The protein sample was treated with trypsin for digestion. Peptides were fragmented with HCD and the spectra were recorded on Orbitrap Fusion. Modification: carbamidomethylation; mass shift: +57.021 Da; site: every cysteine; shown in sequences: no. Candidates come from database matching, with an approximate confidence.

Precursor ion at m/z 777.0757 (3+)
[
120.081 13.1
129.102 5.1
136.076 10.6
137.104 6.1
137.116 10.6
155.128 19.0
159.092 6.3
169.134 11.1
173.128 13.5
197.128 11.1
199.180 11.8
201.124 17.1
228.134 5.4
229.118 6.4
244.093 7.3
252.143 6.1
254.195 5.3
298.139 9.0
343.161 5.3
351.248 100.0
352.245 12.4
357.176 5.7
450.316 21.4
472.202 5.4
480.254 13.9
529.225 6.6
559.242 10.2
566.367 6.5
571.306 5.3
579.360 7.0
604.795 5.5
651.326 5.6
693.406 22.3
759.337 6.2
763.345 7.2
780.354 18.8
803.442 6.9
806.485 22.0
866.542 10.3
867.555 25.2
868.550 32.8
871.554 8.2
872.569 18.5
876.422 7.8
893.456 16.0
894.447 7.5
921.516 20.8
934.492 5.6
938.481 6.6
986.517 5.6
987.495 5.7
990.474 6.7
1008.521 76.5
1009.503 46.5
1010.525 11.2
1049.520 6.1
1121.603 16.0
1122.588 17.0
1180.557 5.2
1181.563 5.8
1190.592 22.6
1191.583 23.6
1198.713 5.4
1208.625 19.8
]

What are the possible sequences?
#1 DK(+8.01)LDGNELDLSLSDLNEVPVK(+8.01) - 99%

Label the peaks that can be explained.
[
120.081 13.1 [n/a]
129.102 5.1 [n/a]
136.076 10.6 [n/a]
137.104 6.1 [n/a]
137.116 10.6 [y1-H2O+]
155.128 19.0 [y1+]
159.092 6.3 [n/a]
169.134 11.1 [n/a]
173.128 13.5 [n/a]
197.128 11.1 [n/a]
199.180 11.8 [n/a]
201.124 17.1 [n/a]
228.134 5.4 [n/a]
229.118 6.4 [n/a]
244.093 7.3 [n/a]
252.143 6.1 [b2+]
254.195 5.3 [y2+]
298.139 9.0 [n/a]
343.161 5.3 [int(DLN)]
351.248 100.0 [y3+]
352.245 12.4 [n/a]
357.176 5.7 [int(NEL)]
450.316 21.4 [y4+]
472.202 5.4 [int(NELD)]
480.254 13.9 [b4+]
529.225 6.6 [n/a]
559.242 10.2 [n/a]
566.367 6.5 [n/a]
571.306 5.3 [n/a]
579.360 7.0 [y5+]
604.795 5.5 [b11++]
651.326 5.6 [b6+]
693.406 22.3 [y6+]
759.337 6.2 [n/a]
763.345 7.2 [b7-NH3+]
780.354 18.8 [b7+]
803.442 6.9 [n/a]
806.485 22.0 [y7+]
866.542 10.3 [n/a]
867.555 25.2 [n/a]
868.550 32.8 [n/a]
871.554 8.2 [n/a]
872.569 18.5 [n/a]
876.422 7.8 [b8-NH3+]
893.456 16.0 [b8+]
894.447 7.5 [n/a]
921.516 20.8 [y8+]
934.492 5.6 [n/a]
938.481 6.6 [n/a]
986.517 5.6 [n/a]
987.495 5.7 [n/a]
990.474 6.7 [b9-H2O+]
1008.521 76.5 [n/a]
1009.503 46.5 [n/a]
1010.525 11.2 [n/a]
1049.520 6.1 [n/a]
1121.603 16.0 [n/a]
1122.588 17.0 [n/a]
1180.557 5.2 [n/a]
1181.563 5.8 [n/a]
1190.592 22.6 [b11-H2O+]
1191.583 23.6 [b11-NH3+]
1198.713 5.4 [n/a]
1208.625 19.8 [n/a]
]